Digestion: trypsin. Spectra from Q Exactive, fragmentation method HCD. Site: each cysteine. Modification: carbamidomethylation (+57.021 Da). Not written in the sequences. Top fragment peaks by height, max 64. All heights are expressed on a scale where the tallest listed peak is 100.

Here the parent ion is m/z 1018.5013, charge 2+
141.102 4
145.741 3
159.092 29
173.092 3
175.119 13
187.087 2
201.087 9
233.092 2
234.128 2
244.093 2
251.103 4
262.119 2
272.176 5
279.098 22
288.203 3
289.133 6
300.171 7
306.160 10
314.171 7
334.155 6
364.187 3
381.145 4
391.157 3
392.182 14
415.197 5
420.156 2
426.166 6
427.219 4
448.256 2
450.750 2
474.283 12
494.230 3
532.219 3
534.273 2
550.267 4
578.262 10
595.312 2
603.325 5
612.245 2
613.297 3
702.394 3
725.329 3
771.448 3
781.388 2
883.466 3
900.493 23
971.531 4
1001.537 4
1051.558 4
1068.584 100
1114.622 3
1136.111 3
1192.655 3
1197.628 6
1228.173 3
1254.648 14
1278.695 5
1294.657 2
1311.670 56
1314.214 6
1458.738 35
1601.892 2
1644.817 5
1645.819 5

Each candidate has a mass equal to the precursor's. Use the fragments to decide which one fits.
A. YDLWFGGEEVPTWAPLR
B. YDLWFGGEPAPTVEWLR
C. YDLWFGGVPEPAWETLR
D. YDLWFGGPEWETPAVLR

Option B.

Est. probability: 0.99
Explained peaks:
175.119,y1
288.203,y2
474.283,y3
603.325,y4
702.394,y5
900.493,y7
971.531,y8
1068.584,y9
1197.628,y10
1254.648,y11
1311.670,y12
1458.738,y13
1644.817,y14
279.098,b2
392.182,b3
578.262,b4
725.329,b5
883.466,y7-NH3
1051.558,y9-NH3
251.103,a2
364.187,a3
550.267,a4
244.093,int. GGE
262.119,int. FGG
272.176,int. LW-CO
300.171,int. LW
306.160,int. WF-CO
334.155,int. WF
415.197,int. DLW
427.219,int. PTVE
595.312,int. PAPTVE
613.297,int. PTVEW
159.092,Imm-W
1645.819,y14 M+1